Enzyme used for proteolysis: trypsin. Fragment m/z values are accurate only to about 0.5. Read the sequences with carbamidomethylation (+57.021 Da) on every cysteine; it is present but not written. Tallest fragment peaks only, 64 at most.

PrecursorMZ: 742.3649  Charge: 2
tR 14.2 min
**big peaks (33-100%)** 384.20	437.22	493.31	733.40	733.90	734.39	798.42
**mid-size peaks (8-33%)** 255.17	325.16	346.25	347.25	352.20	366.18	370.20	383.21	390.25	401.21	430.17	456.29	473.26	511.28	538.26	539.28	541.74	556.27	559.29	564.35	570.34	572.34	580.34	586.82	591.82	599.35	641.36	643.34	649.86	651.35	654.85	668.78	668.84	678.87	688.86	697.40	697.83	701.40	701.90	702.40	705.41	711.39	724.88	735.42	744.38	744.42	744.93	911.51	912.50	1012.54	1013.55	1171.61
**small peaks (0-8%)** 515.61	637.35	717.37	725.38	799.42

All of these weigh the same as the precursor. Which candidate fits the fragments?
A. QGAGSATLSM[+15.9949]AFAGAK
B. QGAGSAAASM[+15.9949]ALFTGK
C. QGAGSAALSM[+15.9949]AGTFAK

QGAGSATLSM[+15.9949]AFAGAK, choice A. b and y ions matched in the spectrum: 10 for A, 4 for B and 3 for C.

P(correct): 99%
Fragment matches: 798.42: y8, 733.40: precursor-18(2+), 493.31: y5, 384.20: b5-17, 556.27: b7-17, 1012.54: y10, 564.35: y6, 911.51: y9, 383.21: b5-18, 346.25: y4, 401.21: b5, 649.86: y14(2+), 711.39: y7, 456.29: y9(2+), 799.42: y8 iso1